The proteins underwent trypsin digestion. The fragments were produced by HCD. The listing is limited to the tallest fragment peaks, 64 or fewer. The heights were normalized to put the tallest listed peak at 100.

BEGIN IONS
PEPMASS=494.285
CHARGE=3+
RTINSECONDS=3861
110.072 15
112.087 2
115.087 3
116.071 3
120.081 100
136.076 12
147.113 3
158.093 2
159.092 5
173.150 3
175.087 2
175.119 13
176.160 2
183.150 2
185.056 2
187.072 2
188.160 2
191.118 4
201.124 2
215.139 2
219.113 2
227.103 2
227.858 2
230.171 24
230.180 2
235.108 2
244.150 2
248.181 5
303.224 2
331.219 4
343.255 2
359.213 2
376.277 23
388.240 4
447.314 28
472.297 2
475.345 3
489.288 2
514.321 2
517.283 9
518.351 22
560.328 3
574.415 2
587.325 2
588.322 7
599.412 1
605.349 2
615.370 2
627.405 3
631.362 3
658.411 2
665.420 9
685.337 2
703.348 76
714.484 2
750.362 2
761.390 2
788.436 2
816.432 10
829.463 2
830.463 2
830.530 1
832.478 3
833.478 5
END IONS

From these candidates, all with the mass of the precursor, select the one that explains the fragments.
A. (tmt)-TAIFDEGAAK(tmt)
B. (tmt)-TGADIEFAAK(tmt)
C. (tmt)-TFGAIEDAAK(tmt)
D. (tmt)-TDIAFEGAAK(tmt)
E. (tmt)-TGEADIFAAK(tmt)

Answer: E
b and y ions matched: 4 for A, 7 for B, 4 for C, 4 for D and 10 for E.

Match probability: 0.99
Fragment matches: 120.081 [imm(F)], 187.072 [int(GE)], 191.118 [int(FA-CO)], 219.113 [int(FA)], 230.171 [tag ion], 303.224 [a1], 331.219 [b1], 376.277 [y1], 388.240 [b2], 447.314 [y2], 489.288 [a3], 517.283 [b3], 518.351 [y3], 560.328 [a4], 588.322 [b4], 665.420 [y4], 685.337 [b5-H2O], 703.348 [b5], 788.436 [a6], 816.432 [b6]